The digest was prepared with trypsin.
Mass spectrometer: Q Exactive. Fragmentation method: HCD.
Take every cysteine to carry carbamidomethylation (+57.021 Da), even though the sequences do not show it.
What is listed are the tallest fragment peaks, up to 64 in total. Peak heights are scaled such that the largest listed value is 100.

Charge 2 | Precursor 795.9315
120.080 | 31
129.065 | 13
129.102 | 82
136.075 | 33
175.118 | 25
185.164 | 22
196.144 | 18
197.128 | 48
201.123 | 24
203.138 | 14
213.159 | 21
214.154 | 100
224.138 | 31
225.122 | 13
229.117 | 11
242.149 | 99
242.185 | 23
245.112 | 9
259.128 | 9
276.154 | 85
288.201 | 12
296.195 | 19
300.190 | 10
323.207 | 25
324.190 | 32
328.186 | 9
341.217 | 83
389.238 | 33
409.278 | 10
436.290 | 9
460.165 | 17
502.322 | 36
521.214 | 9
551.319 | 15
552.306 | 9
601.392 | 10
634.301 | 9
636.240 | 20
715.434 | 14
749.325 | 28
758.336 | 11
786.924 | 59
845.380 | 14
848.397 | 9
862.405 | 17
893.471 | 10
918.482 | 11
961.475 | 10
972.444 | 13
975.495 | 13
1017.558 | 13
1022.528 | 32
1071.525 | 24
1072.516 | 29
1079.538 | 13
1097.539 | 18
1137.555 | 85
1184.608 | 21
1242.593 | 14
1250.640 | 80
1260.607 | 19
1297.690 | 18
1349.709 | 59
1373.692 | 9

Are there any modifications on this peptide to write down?
Modifications to report: none.

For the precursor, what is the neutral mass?
1589.848 Da [(m/z − 1.00728) × 2].

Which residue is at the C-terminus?
E, glutamate.

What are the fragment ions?
276.154 y2, 389.238 y3, 502.322 y4, 601.392 y5, 715.434 y6, 1022.528 y8, 1137.555 y9, 1250.640 y10, 1349.709 y11, 242.149 b2, 341.217 b3, 259.128 y2-NH3, 224.138 b2-H2O, 225.122 b2-NH3, 323.207 b3-H2O, 324.190 b3-NH3, 436.290 b4-H2O, 551.319 b5-H2O, 1071.525 b9-H2O, 1072.516 b9-NH3, 1184.608 b10-H2O, 1297.690 b11-H2O, 214.154 a2, 786.924 precursor-H2O²⁺, 185.164 int LV-CO, 201.123 int ID-CO, 213.159 int LV, 229.117 int ID, 242.185 int LK, 328.186 int VID, 521.214 int CFNV, 120.080 imm F

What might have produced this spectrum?
QLVIDCFNVLLKE (prob. 0.99)

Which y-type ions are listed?
y2, y3, y4, y5, y6, y8, y9, y10 and y11.

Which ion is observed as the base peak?
The signal at m/z 214.154 corresponds to a2, namely the first 2 residues (QL), charge 1+, minus CO.

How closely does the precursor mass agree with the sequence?
Referenced to the computed m/z of 795.9316, the error is -0.2 ppm.

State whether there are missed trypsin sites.
Yes; the enzyme missed 1, after K12.